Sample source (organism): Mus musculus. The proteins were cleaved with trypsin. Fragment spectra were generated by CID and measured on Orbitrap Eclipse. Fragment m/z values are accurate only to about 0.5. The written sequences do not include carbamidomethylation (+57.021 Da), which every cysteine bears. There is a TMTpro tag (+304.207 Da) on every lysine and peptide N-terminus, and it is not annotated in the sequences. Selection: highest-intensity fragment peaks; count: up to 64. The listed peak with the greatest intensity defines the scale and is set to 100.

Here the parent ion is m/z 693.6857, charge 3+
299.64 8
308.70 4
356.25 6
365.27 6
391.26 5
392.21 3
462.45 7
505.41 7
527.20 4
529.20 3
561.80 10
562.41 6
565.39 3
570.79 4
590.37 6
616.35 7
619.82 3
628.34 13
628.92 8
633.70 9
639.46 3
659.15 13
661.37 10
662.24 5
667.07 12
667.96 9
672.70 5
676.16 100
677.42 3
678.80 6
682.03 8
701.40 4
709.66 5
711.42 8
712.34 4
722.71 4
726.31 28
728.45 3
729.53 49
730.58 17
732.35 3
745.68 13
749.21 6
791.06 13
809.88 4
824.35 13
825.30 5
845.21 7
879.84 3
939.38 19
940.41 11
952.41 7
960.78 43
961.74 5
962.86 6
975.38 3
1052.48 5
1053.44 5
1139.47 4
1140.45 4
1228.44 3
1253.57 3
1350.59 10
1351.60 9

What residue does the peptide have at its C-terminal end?
It is arginine (R).

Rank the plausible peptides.
1. SHSLPNSLDYAQASER - 0.99

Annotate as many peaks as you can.
- 308.70: b3++
- 365.27: b4++
- 391.26: y3+
- 529.20: b2+
- 590.37: y5+
- 616.35: b3+
- 628.34: b9++
- 661.37: y6+
- 662.24: y6+ M+1
- 676.16: y12++
- 711.42: b4-H2O+
- 712.34: b4-H2O+ M+1
- 729.53: b4+
- 730.58: b4+ M+1
- 732.35: y13++
- 745.68: b11++
- 824.35: y7+
- 825.30: y7+ M+1
- 939.38: y8+
- 1052.48: y9+
- 1139.47: y10+
- 1253.57: y11+
- 1350.59: y12+
- 1351.60: y12+ M+1

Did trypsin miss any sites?
Missed cleavages: none.